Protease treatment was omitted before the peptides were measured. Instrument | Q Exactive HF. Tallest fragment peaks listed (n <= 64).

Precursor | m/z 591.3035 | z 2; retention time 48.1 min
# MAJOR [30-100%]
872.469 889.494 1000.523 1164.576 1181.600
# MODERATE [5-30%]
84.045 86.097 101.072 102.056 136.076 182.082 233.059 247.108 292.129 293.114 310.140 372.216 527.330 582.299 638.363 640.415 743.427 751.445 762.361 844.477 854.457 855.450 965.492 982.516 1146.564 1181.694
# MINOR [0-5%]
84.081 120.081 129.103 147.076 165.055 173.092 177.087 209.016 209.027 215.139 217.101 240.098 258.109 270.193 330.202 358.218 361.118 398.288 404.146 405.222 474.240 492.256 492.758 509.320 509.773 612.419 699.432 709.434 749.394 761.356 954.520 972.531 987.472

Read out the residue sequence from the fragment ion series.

The precursor ion at m/z 591.3035 carries charge 2+, so its neutral mass is 1180.592 Da.

b ladder from the N-terminus, baseline proton = 1.007:
b2 270.193: +269.186 = a gap that fits L/I + R (order open)
b3 398.288: +128.095 = K
b4 527.330: +129.042 = E
b5 640.415: +113.085 = L/I
b6 743.427: +103.012 = C
b7 872.469: +129.042 = E
b8 1000.523: +128.054 = Q
Spacing between the final b ion and MH+ minus water: 163.07 = Y

These steps get as far as {269.186}KELCEQY, leaving the gaps open. L = Leu or Ile.

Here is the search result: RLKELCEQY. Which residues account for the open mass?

RL weighs 269.185, for the gap of 269.186.
Calculated mass 1180.591 Da; observed 1180.592 Da.

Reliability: firm
Peaks accounted for:
  1181.600 precursor
  872.469 b7
  1000.523 b8
  854.457 b7-18
  86.097 imm L/I
  293.114 y2-17
  982.516 b8-18
  640.415 b5
  844.477 a7
  182.082 y1
  136.076 imm Y
  292.129 y2-18
  743.427 b6
  527.330 b4
  102.056 imm E
  84.045 imm E-18
  101.072 imm Q
  233.059 CE internal
  372.216 b6^2+
  310.140 y2
  582.299 precursor-18^2+
  398.288 b3
  972.531 a8
  509.320 b4-18
  240.098 EQ-18 internal
  270.193 b2
  84.081 imm K-17
  612.419 a5
  258.109 EQ internal
  361.118 CEQ internal
  217.101 LC internal
  492.256 b8-17^2+
  474.240 KELC internal